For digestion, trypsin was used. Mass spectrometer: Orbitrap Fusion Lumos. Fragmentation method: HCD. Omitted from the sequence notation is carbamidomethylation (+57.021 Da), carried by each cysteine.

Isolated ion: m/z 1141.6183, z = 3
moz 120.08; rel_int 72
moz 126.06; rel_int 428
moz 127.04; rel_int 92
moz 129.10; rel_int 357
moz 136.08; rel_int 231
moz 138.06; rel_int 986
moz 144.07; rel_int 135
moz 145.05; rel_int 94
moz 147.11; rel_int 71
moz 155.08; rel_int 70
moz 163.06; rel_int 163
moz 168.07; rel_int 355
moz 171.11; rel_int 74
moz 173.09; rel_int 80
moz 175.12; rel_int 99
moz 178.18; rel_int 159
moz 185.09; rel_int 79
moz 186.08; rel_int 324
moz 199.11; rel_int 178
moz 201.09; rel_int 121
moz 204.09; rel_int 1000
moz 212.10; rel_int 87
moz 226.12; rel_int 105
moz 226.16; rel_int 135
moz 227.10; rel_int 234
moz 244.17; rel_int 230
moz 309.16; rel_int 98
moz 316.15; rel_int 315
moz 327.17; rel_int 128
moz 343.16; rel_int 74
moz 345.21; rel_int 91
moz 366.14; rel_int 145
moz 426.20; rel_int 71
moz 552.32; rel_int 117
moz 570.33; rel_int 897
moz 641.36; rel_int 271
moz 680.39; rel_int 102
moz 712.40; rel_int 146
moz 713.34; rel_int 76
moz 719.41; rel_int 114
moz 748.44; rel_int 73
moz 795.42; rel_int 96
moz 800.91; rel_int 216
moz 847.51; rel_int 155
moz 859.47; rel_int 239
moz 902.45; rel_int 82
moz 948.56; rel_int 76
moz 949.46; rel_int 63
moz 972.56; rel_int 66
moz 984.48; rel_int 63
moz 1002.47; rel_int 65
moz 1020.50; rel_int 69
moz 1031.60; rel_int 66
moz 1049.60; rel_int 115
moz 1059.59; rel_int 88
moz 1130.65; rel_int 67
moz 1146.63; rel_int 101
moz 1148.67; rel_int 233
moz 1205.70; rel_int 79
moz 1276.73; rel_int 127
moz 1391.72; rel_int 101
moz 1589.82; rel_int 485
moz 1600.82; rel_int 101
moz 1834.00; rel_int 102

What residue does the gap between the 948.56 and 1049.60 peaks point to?
gap=101.04; residue=threonine (T); residue mass=101.05

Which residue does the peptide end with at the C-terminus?
K = lysine.

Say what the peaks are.
147.11: y1 +K, 244.17: y2 +P, 345.21: y3 +T, 570.33: y6 +PGA, 641.36: y7 +A, 712.40: y8 +A, 859.47: y9 +F, 972.56: y10 +I, 1059.59: y11 +S, 1146.63: y12 +S, 1391.72: y15 +GST, 1589.82: y17 +PT, 795.42: y17²⁺, 226.16: b2 +KP, 748.44: b8, 847.51: b9 +V, 948.56: b10 +T, 1049.60: b11 +T, 1148.67: b12 +V, 1205.70: b13 +G, 1276.73: b14 +A, 1834.00: b21, 129.10: y1-H2O, 552.32: y6-H2O, 1031.60: b11-H2O, 1130.65: b12-H2O, 680.39: b15-H2O²⁺, 226.12: internal-APG, 327.17: internal-PGAT, 343.16: internal-PTGS, 120.08: imm(F)

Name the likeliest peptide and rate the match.
KPPPGSLAVTTVGATAAGSGLPTGSTSSIFAAPGATPK [0.99]

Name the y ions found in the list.
y1, y2, y3, y6, y7, y8, y9, y10, y11, y12, y15 and y17.

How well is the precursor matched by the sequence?
Calculation gives m/z 1141.6104, hence an error of +6.9 ppm.

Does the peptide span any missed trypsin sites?
Count: 0.

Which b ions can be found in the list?
b2, b8, b9, b10, b11, b12, b13, b14 and b21.